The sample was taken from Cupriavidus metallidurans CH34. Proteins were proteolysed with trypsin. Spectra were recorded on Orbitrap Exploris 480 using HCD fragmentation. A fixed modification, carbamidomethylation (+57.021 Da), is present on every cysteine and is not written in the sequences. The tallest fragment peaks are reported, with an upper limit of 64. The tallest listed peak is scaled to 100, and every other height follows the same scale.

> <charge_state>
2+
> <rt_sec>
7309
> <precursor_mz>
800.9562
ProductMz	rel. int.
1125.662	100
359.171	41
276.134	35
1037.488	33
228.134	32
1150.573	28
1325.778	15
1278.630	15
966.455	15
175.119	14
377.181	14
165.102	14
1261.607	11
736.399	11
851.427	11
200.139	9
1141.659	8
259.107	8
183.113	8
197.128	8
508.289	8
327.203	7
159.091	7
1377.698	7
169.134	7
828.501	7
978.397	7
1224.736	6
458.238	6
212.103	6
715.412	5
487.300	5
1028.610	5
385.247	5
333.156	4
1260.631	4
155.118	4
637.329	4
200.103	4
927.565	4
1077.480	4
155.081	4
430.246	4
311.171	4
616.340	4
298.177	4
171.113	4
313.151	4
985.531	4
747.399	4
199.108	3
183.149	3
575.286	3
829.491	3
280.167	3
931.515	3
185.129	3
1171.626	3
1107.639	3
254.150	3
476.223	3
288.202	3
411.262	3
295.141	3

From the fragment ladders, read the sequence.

The precursor sits at m/z 800.9562 with charge 2+, so the neutral mass is 1599.898 Da.

Reading from the C-terminal end, the y series starts at water plus a proton (19.018):
y1 175.119: +156.101 = R
y 487.300: +312.181 = a gap that this step does not resolve
y 616.340: +129.040 = E
y 715.412: +99.072 = V
y 828.501: +113.089 = L/I
y 927.565: +99.064 = V
y 1028.610: +101.045 = T
y 1125.662: +97.052 = P
y 1224.736: +99.074 = V
y 1325.778: +101.042 = T
Taking the last y ion from MH+ leaves 275.13 = maybe F + Q, or K + M(+15.99); order not shown

b ladder, read from the N-terminal end, beginning with a proton (1.007):
b2 276.134: +275.127 = maybe F + Q, or K + M(+15.99); order not shown
b3 377.181: +101.047 = T

Result: (275.127 Da)TVPTVLVE(312.181 Da)R, incomplete where a mass is shown. L is written for L/I.

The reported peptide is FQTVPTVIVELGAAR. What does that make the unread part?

275.127: FQ, 275.127 by calculation
312.181: LGAA, 312.180 by calculation
Peptide mass: 1599.898 Da (calculated).

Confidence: 0.99
Peak assignments:
175.12,y1+
487.30,y5+
616.34,y6+
715.41,y7+
828.50,y8+
927.57,y9+
1028.61,y10+
1125.66,y11+
1224.74,y12+
1325.78,y13+
276.13,b2+
377.18,b3+
1107.64,y11-H2O+
259.11,b2-NH3+
359.17,b3-H2O+
458.24,b4-H2O+
169.13,int VP-CO
171.11,int LG
197.13,int VP
199.11,int PT
200.10,int GAA
280.17,int TVP-H2O
298.18,int TVP
411.26,int PTVI